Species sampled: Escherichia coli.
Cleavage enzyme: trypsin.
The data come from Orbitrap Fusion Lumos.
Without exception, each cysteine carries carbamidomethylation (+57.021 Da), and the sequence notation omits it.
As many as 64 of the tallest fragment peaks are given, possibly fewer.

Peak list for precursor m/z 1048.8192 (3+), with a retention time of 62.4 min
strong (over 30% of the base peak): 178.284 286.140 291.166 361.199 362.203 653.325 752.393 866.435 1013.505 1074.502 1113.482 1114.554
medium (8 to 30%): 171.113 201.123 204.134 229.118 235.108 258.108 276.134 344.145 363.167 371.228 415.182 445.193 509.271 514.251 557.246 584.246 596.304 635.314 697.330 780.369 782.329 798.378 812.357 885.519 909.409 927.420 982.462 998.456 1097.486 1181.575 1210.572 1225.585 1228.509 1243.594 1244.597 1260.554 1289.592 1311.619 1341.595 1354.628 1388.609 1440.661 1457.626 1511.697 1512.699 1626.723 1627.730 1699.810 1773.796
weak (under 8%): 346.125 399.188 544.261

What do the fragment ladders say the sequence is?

A neutral mass of 3143.436 Da follows from the precursor at m/z 1048.8192 with charge 3+.

Start at 19.018 (water plus a proton) and follow the y series from the C-terminus:
y2 204.134: +185.116 = a gap (could be G + K, in either order)
y3 291.166: +87.032 = S
y4 362.203: +71.037 = A
y5 509.271: +147.068 = F
y6 596.304: +87.033 = S
y7 653.325: +57.021 = G
y8 752.393: +99.068 = V
y9 866.435: +114.042 = N
y10 1013.505: +147.070 = F
y11 1114.554: +101.049 = T
y12 1243.594: +129.040 = E
From the final y ion to the whole peptide (MH+): 1900.85 = a gap, left open

b-ion ladder, read starting at the N-terminus, from a single proton (1.007):
b2 171.113: +170.106 = a gap (could be A + V, or G + L/I, in either order)
b3 286.140: +115.027 = D
b5 514.251: +228.111 = a gap (could be D + L/I, or E + V, or M + P, in either order)
b? 982.462: +468.211 = a gap, left open
b? 1097.486: +115.024 = D
b? 1210.572: +113.086 = L/I
b? 1311.619: +101.047 = T
b? 1440.661: +129.042 = E
b? 1511.697: +71.036 = A
b? 1626.723: +115.026 = D
b? 1773.796: +147.073 = F

The complement of y 1243.594 lies 128.06 from b 1773.796: Q

Reading, N- to C-terminus: [170.106]D[228.111][468.211]DLTEADFQETFNVGSFAS[185.116] (unresolved stretches are given as masses). Any L could be I.

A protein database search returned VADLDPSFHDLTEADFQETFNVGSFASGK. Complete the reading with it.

170.106 Da is VA, whose residues add up to 170.106.
228.111 Da is LD, whose residues add up to 228.111.
468.211 Da is PSFH, whose residues add up to 468.212.
185.116 Da is GK, whose residues add up to 185.116.
Peptide mass: 3143.436 Da (calculated).

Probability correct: 99%
Ion assignments: 171.113 [b2], 201.123 [DL-CO internal], 204.134 [y2], 229.118 [DL internal], 235.108 [SF internal], 258.108 [QE internal], 276.134 [FQ internal], 286.140 [b3], 291.166 [y3], 344.145 [DLD internal], 362.203 [y4], 363.167 [TFN internal], 415.182 [ADLD internal], 509.271 [y5], 514.251 [b5], 584.246 [PSFHD internal], 596.304 [y6], 635.314 [y7-H2O], 653.325 [y7], 697.330 [PSFHDL internal], 752.393 [y8], 866.435 [y9], 982.462 [b9], 1013.505 [y10], 1097.486 [b10], 1114.554 [y11], 1210.572 [b11], 1225.585 [y12-H2O], 1243.594 [y12], 1244.597 [y12 isotope], 1311.619 [b12], 1354.628 [y13-NH3], 1440.661 [b13], 1511.697 [b14], 1512.699 [b14 isotope], 1626.723 [b15], 1627.730 [b15 isotope], 1773.796 [b16]